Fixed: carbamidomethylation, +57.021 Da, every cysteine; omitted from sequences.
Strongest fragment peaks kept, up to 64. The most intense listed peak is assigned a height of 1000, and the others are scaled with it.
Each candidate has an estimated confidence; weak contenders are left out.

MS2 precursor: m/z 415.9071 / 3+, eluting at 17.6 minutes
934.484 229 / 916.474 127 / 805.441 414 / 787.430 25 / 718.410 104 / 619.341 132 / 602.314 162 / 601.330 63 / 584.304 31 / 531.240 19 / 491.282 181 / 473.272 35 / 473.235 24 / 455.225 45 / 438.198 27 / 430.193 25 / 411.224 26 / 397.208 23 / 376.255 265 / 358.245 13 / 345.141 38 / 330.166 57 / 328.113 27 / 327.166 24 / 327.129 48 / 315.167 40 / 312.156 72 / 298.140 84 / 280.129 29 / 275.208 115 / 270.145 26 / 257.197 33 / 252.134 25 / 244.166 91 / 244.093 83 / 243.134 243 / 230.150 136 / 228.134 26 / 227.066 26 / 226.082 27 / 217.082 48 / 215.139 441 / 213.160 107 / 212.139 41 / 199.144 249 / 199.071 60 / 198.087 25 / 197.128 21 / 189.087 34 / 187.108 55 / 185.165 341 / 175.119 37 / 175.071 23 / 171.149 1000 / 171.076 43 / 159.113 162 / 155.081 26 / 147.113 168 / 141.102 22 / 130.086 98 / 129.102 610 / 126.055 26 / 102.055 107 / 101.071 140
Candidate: VVIESVQDTKK
Chance of being right: 99%
Theoretical neutral mass: 1244.6976 Da | Cleavages seen: 9 of 10 | Taxon: Equus caballus
Explained peaks:
101.071	imm. Q
102.055	imm. E
129.102	y1-H2O
130.086	y1-NH3
147.113	y1
159.113	int. SV-CO
171.149	a2
185.165	int. VI-CO
187.108	int. SV
189.087	int. ES-CO
199.071	int. ES-H2O
199.144	b2
212.139	int. TK-H2O
213.160	int. VI
215.139	int. IE-CO
217.082	int. ES
228.134	int. VQ
230.150	int. TK
243.134	int. IE
244.093	int. QD
257.197	y2-H2O
275.208	y2
312.156	int. IES-H2O
315.167	int. SVQ
327.129	int. QDT-H2O
330.166	int. IES
345.141	int. QDT
358.245	y3-H2O
376.255	y3
430.193	int. SVQD
473.235	int. QDTK
473.272	y4-H2O
491.282	y4
601.330	y5-H2O
602.314	y5-NH3
619.341	y5
718.410	y6
787.430	y7-H2O
805.441	y7
916.474	y8-H2O
934.484	y8

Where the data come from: Material from Equus caballus was analysed. Experimental condition: material: superficial digital flexor tendon fascicles; time: foetus (6-9 months gestation). Protein cleavage by trypsin. For these measurements the instrument was Q Exactive.